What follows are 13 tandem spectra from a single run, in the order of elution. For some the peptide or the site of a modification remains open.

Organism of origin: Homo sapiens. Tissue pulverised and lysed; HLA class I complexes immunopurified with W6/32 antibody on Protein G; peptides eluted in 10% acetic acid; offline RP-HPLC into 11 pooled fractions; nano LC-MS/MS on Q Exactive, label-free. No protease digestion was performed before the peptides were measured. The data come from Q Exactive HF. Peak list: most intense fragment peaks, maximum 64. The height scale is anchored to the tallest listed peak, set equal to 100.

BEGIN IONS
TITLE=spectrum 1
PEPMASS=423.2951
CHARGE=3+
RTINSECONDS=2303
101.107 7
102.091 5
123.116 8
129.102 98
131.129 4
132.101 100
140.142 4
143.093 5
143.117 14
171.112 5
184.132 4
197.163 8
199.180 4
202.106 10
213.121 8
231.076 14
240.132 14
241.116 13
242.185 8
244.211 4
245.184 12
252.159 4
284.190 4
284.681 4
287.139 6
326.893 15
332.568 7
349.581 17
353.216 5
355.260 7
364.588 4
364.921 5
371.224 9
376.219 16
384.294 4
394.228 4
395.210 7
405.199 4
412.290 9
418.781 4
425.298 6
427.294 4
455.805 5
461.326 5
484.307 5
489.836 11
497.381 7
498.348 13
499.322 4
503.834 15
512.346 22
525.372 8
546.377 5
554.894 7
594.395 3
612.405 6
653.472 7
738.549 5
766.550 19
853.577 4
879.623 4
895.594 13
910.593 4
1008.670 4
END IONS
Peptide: KEIKIKLGILL
Conf.: 0.99
Elemental formula: C61H114N14O14; Monoisotopic mass: 1266.8639 Da; Explained intensity: 37%; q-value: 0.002; Protein match: Regulator of G-protein signaling 5 (RGS5, O15539); Neutral mass: 1266.863 Da; Residues the ladder does not order: K1-I3, K6-L7
What each peak is:
m/z 132.101: y1
m/z 245.184: y2
m/z 371.224: b3
m/z 499.322: b4
m/z 612.405: b5
m/z 853.577: b7
m/z 427.294: b7^2
m/z 910.593: b8
m/z 455.805: b8^2
m/z 512.346: b9^2
m/z 240.132: b2-H2O
m/z 241.116: b2-NH3
m/z 353.216: b3-H2O
m/z 594.395: b5-H2O
m/z 418.781: b7-NH3^2
m/z 503.834: b9-NH3^2
m/z 101.107: a1
m/z 412.290: IKLG internal
m/z 484.307: EIKI internal

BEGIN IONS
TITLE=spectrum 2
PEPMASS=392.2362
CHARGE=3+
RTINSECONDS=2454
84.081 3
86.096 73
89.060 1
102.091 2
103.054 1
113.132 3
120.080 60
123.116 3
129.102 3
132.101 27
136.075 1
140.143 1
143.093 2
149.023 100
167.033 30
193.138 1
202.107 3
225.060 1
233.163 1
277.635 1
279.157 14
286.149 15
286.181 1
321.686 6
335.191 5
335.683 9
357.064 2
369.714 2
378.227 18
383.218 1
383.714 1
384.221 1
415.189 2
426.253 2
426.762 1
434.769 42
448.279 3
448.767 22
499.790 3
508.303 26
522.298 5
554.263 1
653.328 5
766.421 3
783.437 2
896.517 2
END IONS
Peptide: REERVILFL
Conf.: 0.99
Elemental formula: C54H91N15O14; Monoisotopic mass: 1173.6870 Da; Explained intensity: 45%; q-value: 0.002; Protein match: Acetoacetyl-CoA synthetase (AACS, Q86V21); Neutral mass: 1173.687 Da; Residues the ladder does not order: R1-E2, R4-V5
What each peak is:
m/z 132.101: y1
m/z 286.149: b2
m/z 415.189: b3
m/z 335.683: b5^2
m/z 783.437: b6
m/z 896.517: b7
m/z 448.767: b7^2
m/z 522.298: b8^2
m/z 554.263: b4-NH3
m/z 277.635: b4-NH3^2
m/z 653.328: b5-NH3
m/z 766.421: b6-NH3
m/z 383.218: b6-H2O^2
m/z 383.714: b6-NH3^2
m/z 86.096: Imm-L/I
m/z 120.080: Imm-F

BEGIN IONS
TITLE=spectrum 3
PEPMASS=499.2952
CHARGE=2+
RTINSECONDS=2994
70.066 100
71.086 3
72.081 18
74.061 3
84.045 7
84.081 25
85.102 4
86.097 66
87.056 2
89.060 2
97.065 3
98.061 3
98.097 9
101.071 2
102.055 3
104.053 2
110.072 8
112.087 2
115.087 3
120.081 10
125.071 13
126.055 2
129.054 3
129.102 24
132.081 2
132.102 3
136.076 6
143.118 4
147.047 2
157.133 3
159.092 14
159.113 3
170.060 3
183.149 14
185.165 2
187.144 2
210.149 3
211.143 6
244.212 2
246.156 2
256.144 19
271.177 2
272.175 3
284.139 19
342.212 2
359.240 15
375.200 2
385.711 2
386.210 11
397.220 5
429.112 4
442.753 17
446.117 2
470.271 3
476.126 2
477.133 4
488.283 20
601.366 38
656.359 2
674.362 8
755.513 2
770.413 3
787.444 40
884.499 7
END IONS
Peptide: LPWLEARI
Conf.: 0.99
Elemental formula: C48H76N12O11; Monoisotopic mass: 996.5757 Da; Explained intensity: 66%; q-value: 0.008; Protein match: Clathrin heavy chain 1 (CLTC, Q00610); Neutral mass: 996.576 Da; Residues the ladder does not order: A6-R7
What each peak is:
m/z 132.102: y1
m/z 359.240: y3
m/z 488.283: y4
m/z 601.366: y5
m/z 787.444: y6
m/z 884.499: y7
m/z 442.753: y7^2
m/z 211.143: b2
m/z 397.220: b3
m/z 271.177: y2-NH3
m/z 342.212: y3-NH3
m/z 470.271: y4-H2O
m/z 770.413: y6-NH3
m/z 385.711: y6-NH3^2
m/z 183.149: a2
m/z 256.144: PW-CO internal
m/z 284.139: PW internal
m/z 70.066: Imm-P
m/z 84.045: Imm-E-H2O
m/z 86.097: Imm-L/I
m/z 102.055: Imm-E
m/z 112.087: Imm-R-NH3
m/z 159.092: Imm-W

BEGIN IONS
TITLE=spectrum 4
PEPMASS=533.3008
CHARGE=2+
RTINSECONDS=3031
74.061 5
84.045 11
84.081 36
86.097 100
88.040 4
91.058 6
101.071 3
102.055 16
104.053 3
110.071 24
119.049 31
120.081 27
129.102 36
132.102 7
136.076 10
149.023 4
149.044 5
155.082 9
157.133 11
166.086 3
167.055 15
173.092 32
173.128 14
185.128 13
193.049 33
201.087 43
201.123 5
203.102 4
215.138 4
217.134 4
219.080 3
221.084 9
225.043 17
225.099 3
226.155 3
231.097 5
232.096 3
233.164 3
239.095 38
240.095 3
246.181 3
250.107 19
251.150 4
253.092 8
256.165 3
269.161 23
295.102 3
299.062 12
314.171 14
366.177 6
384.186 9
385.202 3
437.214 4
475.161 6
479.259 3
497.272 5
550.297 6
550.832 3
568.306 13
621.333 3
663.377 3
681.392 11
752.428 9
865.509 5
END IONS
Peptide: AELALALDHL
Conf.: 0.99
Elemental formula: C48H80N12O15; Monoisotopic mass: 1064.5866 Da; Explained intensity: 50%; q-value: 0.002; Neutral mass: 1064.587 Da; Residues the ladder does not order: A1-E2
What each peak is:
m/z 132.102: y1
m/z 269.161: y2
m/z 384.186: y3
m/z 497.272: y4
m/z 568.306: y5
m/z 681.392: y6
m/z 752.428: y7
m/z 865.509: y8
m/z 201.087: b2
m/z 314.171: b3
m/z 385.202: b4
m/z 251.150: y2-H2O
m/z 366.177: y3-H2O
m/z 479.259: y4-H2O
m/z 550.297: y5-H2O
m/z 663.377: y6-H2O
m/z 173.092: a2
m/z 157.133: LA-CO internal
m/z 185.128: LA internal
m/z 225.099: DH-CO internal
m/z 253.092: DH internal
m/z 256.165: ALA internal
m/z 437.214: ALDH internal
m/z 84.045: Imm-E-H2O
m/z 86.097: Imm-L/I
m/z 88.040: Imm-D
m/z 102.055: Imm-E
m/z 110.071: Imm-H

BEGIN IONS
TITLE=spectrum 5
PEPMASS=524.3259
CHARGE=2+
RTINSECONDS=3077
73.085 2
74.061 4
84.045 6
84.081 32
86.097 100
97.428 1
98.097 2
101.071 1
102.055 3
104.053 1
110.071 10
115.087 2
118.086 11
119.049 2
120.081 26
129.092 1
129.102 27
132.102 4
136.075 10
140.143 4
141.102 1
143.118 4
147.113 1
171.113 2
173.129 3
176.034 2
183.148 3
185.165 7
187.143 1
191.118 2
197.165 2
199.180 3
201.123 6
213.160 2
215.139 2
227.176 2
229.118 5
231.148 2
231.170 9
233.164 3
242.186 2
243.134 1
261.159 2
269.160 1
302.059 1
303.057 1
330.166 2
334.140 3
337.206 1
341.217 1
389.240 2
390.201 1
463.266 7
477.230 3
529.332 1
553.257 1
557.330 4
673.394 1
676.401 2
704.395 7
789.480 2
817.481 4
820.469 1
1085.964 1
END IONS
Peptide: KVTEVFILV
Conf.: 0.99
Elemental formula: C51H86N10O13; Monoisotopic mass: 1046.6376 Da; Explained intensity: 66%; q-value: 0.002; Neutral mass: 1046.637 Da; Residues the ladder does not order: K1-V5
What each peak is:
m/z 118.086: y1
m/z 231.170: y2
m/z 557.330: b5
m/z 704.395: b6
m/z 817.481: b7
m/z 213.160: y2-H2O
m/z 529.332: a5
m/z 676.401: a6
m/z 173.129: VT-CO internal
m/z 199.180: IL-CO internal
m/z 201.123: VT internal
m/z 227.176: IL internal
m/z 229.118: EV internal
m/z 233.164: FI-CO internal
m/z 261.159: FI internal
m/z 330.166: VTE internal
m/z 477.230: TEVF internal
m/z 74.061: Imm-T
m/z 84.045: Imm-E-H2O
m/z 84.081: Imm-K-NH3
m/z 86.097: Imm-L/I
m/z 102.055: Imm-E
m/z 120.081: Imm-F

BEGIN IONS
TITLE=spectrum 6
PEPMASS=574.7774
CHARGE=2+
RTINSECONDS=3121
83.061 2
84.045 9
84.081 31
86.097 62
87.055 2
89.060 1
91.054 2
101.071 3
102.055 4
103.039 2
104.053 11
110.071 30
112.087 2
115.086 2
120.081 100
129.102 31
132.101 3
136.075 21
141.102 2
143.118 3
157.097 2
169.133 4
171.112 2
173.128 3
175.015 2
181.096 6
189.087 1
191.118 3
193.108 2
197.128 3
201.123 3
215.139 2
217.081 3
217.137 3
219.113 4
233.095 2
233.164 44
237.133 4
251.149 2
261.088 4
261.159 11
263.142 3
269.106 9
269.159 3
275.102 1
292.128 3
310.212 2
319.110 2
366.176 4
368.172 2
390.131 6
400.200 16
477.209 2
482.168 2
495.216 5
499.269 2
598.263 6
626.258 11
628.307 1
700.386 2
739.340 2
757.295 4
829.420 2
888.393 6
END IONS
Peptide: FLMEEVHMI
Conf.: 0.99
Elemental formula: C52H81N11O14S2; Monoisotopic mass: 1147.5406 Da; Explained intensity: 65%; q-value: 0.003; Protein match: ATP-binding cassette sub-family C member 5 (ABCC5, O15440); Neutral mass: 1147.540 Da; Residues the ladder does not order: F1-L2, M3-E4
What each peak is:
m/z 132.101: y1
m/z 263.142: y2
m/z 400.200: y3
m/z 499.269: y4
m/z 628.307: y5
m/z 888.393: y7
m/z 261.159: b2
m/z 739.340: y6-H2O
m/z 233.164: a2
m/z 233.095: ME-CO internal
m/z 237.133: VH internal
m/z 261.088: ME internal
m/z 269.106: HM internal
m/z 366.176: EVH internal
m/z 368.172: VHM internal
m/z 390.131: MEE internal
m/z 495.216: EEVH internal
m/z 84.045: Imm-E-H2O
m/z 86.097: Imm-L/I
m/z 102.055: Imm-E
m/z 104.053: Imm-M
m/z 110.071: Imm-H
m/z 120.081: Imm-F

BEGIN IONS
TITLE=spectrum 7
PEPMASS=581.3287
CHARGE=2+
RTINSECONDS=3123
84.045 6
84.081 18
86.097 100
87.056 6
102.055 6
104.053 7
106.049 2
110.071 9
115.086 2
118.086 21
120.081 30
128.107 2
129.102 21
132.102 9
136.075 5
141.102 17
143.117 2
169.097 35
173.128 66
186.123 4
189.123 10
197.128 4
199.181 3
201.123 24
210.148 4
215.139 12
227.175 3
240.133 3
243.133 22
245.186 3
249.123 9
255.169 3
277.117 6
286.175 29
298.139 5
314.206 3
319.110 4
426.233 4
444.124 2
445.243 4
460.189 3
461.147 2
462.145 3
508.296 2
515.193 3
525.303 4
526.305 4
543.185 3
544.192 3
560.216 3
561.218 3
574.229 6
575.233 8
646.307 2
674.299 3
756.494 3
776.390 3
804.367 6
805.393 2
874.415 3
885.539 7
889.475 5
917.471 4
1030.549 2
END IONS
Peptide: FEEIREILL
Conf.: 0.90
Elemental formula: C54H88N12O16; Monoisotopic mass: 1160.6441 Da; Explained intensity: 32%; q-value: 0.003; Protein match: T-complex protein 11-like protein 2 (TCP11L2, Q8N4U5); Neutral mass: 1160.643 Da; Residues the ladder does not order: F1-E2, I4-I7
What each peak is:
m/z 132.102: y1
m/z 245.186: y2
m/z 756.494: y6
m/z 885.539: y7
m/z 277.117: b2
m/z 917.471: b7
m/z 1030.549: b8
m/z 227.175: y2-H2O
m/z 249.123: a2
m/z 889.475: a7
m/z 84.045: Imm-E-H2O
m/z 86.097: Imm-L/I
m/z 102.055: Imm-E
m/z 120.081: Imm-F

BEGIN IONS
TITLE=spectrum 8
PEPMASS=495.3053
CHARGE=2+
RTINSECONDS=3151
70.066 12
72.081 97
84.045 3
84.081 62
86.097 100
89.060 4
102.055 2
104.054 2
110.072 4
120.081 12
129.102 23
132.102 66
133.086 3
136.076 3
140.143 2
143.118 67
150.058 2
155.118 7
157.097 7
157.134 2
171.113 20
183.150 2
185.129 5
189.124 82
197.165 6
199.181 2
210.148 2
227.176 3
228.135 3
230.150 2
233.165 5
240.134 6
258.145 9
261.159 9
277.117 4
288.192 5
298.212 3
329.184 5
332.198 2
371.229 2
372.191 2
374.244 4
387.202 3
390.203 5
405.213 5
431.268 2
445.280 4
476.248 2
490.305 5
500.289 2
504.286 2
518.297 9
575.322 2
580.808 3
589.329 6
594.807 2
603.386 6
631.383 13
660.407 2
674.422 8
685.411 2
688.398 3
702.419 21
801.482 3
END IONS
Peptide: KEFLIAVGL
Conf.: 0.99
Elemental formula: C48H80N10O12; Monoisotopic mass: 988.5957 Da; Explained intensity: 81%; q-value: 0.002; Protein match: Autophagy-related protein 2 homolog B (ATG2B, Q96BY7); Neutral mass: 988.596 Da; Residues the ladder does not order: K1-E2
What each peak is:
m/z 132.102: y1
m/z 189.124: y2
m/z 288.192: y3
m/z 258.145: b2
m/z 405.213: b3
m/z 518.297: b4
m/z 631.383: b5
m/z 702.419: b6
m/z 801.482: b7
m/z 171.113: y2-H2O
m/z 240.134: b2-H2O
m/z 387.202: b3-H2O
m/z 500.289: b4-H2O
m/z 230.150: a2
m/z 490.305: a4
m/z 603.386: a5
m/z 674.422: a6
m/z 129.102: VG-CO internal
m/z 157.097: VG internal
m/z 157.134: IA-CO internal
m/z 185.129: IA internal
m/z 199.181: LI-CO internal
m/z 227.176: LI internal
m/z 228.135: AVG internal
m/z 233.165: FL-CO internal
m/z 261.159: FL internal
m/z 277.117: EF internal
m/z 298.212: LIA internal
m/z 372.191: EFL-H2O internal
m/z 374.244: FLI internal
m/z 390.203: EFL internal
m/z 445.280: FLIA internal
m/z 72.081: Imm-V
m/z 84.045: Imm-E-H2O
m/z 84.081: Imm-K-NH3
m/z 86.097: Imm-L/I
m/z 102.055: Imm-E
m/z 120.081: Imm-F

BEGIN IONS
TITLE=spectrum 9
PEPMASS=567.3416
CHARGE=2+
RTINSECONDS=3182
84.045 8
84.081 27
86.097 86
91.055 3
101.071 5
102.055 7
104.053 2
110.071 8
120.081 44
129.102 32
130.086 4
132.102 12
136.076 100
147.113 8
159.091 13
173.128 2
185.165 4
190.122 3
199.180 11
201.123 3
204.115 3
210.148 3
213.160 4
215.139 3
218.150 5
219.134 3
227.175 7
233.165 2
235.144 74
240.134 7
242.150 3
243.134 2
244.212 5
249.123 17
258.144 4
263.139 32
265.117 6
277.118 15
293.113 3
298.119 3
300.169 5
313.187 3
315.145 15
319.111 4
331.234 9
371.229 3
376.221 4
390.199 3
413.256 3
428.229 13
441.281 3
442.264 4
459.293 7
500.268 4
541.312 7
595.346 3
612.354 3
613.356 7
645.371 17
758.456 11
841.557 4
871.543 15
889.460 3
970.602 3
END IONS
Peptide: YVILWQLAK
Conf.: 0.99
Elemental formula: C57H88N12O12; Monoisotopic mass: 1132.6645 Da; Explained intensity: 74%; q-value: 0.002; Protein match: Cohesin subunit SA-2 (STAG2, Q8N3U4); Neutral mass: 1132.669 Da; Residues the ladder does not order: none
What each peak is:
m/z 147.113: y1
m/z 218.150: y2
m/z 331.234: y3
m/z 459.293: y4
m/z 645.371: y5
m/z 758.456: y6
m/z 871.543: y7
m/z 970.602: y8
m/z 263.139: b2
m/z 376.221: b3
m/z 129.102: y1-H2O
m/z 130.086: y1-NH3
m/z 201.123: y2-NH3
m/z 441.281: y4-H2O
m/z 442.264: y4-NH3
m/z 235.144: a2
m/z 185.165: VI-CO internal
m/z 199.180: IL-CO internal
m/z 213.160: VI internal
m/z 227.175: IL internal
m/z 242.150: QL internal
m/z 300.169: LW internal
m/z 313.187: QLA internal
m/z 315.145: WQ internal
m/z 413.256: ILW internal
m/z 428.229: LWQ internal
m/z 541.312: ILWQ internal
m/z 84.045: Imm-Q-NH3
m/z 84.081: Imm-K-NH3
m/z 86.097: Imm-L/I
m/z 101.071: Imm-Q
m/z 136.076: Imm-Y
m/z 159.091: Imm-W

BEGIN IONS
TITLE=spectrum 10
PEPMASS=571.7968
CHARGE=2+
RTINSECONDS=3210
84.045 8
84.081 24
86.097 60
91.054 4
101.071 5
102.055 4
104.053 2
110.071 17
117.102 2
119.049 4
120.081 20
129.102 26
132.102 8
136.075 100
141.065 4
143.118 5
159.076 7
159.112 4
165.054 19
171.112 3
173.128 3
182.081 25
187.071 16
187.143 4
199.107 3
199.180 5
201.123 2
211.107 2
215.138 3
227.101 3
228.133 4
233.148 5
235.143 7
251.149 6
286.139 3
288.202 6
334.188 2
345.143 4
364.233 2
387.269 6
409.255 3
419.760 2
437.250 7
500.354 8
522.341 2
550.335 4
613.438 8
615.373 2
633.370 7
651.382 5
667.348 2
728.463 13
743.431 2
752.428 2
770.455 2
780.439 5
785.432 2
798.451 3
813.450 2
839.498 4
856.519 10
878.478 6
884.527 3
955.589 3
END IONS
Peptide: SVLHLTFYY
Conf.: 0.55
Next best: HLTVVTFYY (confidence 0.45)
The evidence is split between these peptides.
Neutral mass: 1141.579 Da
What each peak is, taking the likeliest candidate:
m/z 182.081: y1
m/z 345.143: y2
m/z 437.250: b4
m/z 550.335: b5
m/z 651.382: b6
m/z 798.451: b7
m/z 633.370: b6-H2O
m/z 780.439: b7-H2O
m/z 159.112: a2
m/z 409.255: a4
m/z 522.341: a5
m/z 770.455: a7
m/z 187.143: LT-CO internal
m/z 215.138: LT internal
m/z 251.149: LH internal
m/z 364.233: LHL internal
m/z 86.097: Imm-L/I
m/z 110.071: Imm-H
m/z 120.081: Imm-F
m/z 136.075: Imm-Y

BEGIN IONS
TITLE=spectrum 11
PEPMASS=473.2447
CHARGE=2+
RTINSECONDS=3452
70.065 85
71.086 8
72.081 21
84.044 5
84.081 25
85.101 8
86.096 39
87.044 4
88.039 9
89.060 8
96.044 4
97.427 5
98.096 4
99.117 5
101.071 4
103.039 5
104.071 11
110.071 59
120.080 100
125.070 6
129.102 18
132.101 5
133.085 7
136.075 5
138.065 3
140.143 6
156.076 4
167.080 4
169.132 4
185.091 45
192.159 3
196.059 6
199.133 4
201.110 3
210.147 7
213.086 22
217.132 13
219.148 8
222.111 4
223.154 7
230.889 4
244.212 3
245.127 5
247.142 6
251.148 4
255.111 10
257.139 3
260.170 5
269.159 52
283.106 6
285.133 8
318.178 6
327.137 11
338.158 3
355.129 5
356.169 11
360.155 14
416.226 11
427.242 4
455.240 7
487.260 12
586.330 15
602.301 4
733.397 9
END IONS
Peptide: DPFVAFHI
Conf.: 0.99
Elemental formula: C47H64N10O11; Monoisotopic mass: 944.4756 Da; Explained intensity: 70%; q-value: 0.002; Protein match: Acyl-CoA (8-3)-desaturase (FADS1, O60427); Neutral mass: 944.475 Da; Residues the ladder does not order: D1-P2
What each peak is:
m/z 132.101: y1
m/z 269.159: y2
m/z 416.226: y3
m/z 487.260: y4
m/z 586.330: y5
m/z 733.397: y6
m/z 213.086: b2
m/z 360.155: b3
m/z 251.148: y2-H2O
m/z 88.039: a1
m/z 185.091: a2
m/z 217.132: PF-CO internal
m/z 219.148: FV-CO internal
m/z 245.127: PF internal
m/z 247.142: FV internal
m/z 257.139: FH-CO internal
m/z 285.133: FH internal
m/z 318.178: FVA internal
m/z 356.169: AFH internal
m/z 455.240: VAFH internal
m/z 70.065: Imm-P
m/z 72.081: Imm-V
m/z 86.096: Imm-L/I
m/z 110.071: Imm-H
m/z 120.080: Imm-F

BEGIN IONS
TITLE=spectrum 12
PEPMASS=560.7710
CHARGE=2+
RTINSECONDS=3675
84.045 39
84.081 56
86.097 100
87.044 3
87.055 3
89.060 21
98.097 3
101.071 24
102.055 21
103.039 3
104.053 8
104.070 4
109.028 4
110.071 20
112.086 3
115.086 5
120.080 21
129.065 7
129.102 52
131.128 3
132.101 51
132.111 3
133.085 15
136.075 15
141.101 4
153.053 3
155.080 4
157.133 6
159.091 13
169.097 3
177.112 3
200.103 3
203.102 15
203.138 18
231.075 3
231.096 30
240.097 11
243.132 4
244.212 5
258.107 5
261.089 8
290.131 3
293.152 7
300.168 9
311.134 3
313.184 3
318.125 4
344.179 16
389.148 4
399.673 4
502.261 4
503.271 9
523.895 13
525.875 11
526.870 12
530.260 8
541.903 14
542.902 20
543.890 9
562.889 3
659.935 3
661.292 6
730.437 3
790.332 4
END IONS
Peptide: TELWMEQAL
Conf.: 0.99
Elemental formula: C50H77N11O16S; Monoisotopic mass: 1119.5270 Da; Explained intensity: 46%; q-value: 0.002; Protein match: Prolyl 4-hydroxylase subunit alpha-1 (P4HA1, P13674); Neutral mass: 1119.527 Da; Residues the ladder does not order: T1-E2
What each peak is:
m/z 132.101: y1
m/z 203.138: y2
m/z 231.096: b2
m/z 344.179: b3
m/z 530.260: b4
m/z 661.292: b5
m/z 790.332: b6
m/z 313.184: y3-H2O
m/z 203.102: a2
m/z 502.261: a4
m/z 389.148: MEQ internal
m/z 84.045: Imm-E-H2O
m/z 86.097: Imm-L/I
m/z 101.071: Imm-Q
m/z 102.055: Imm-E
m/z 104.053: Imm-M
m/z 159.091: Imm-W

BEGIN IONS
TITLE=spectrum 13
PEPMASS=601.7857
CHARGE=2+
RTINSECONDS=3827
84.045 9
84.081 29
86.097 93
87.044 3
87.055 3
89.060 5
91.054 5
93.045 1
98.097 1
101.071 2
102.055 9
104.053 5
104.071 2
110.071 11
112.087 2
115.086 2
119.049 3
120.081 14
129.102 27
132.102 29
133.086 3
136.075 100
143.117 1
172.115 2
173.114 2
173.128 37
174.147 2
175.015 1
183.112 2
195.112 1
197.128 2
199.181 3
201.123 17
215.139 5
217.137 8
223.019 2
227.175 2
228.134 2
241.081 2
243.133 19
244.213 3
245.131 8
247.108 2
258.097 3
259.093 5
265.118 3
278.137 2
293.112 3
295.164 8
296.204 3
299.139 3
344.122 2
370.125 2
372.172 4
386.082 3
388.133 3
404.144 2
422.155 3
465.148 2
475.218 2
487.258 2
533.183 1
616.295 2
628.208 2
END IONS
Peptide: MLLEEEYYL
Conf.: 0.98
Elemental formula: C56H83N9O18S; Monoisotopic mass: 1201.5577 Da; Explained intensity: 61%; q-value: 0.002; Protein match: Deubiquitinase MYSM1 (MYSM1, Q5VVJ2); Neutral mass: 1201.557 Da; Residues the ladder does not order: M1-L2, L3-E4, E6-Y7
What each peak is:
m/z 132.102: y1
m/z 295.164: y2
m/z 245.131: b2
m/z 487.258: b4
m/z 616.295: b5
m/z 217.137: a2
m/z 199.181: LL-CO internal
m/z 215.139: LE-CO internal
m/z 227.175: LL internal
m/z 241.081: EE-H2O internal
m/z 243.133: LE internal
m/z 259.093: EE internal
m/z 265.118: EY-CO internal
m/z 293.112: EY internal
m/z 370.125: EEE-H2O internal
m/z 372.172: LEE internal
m/z 388.133: EEE internal
m/z 404.144: EEY-H2O internal
m/z 422.155: EEY internal
m/z 84.045: Imm-E-H2O
m/z 86.097: Imm-L/I
m/z 102.055: Imm-E
m/z 104.053: Imm-M
m/z 136.075: Imm-Y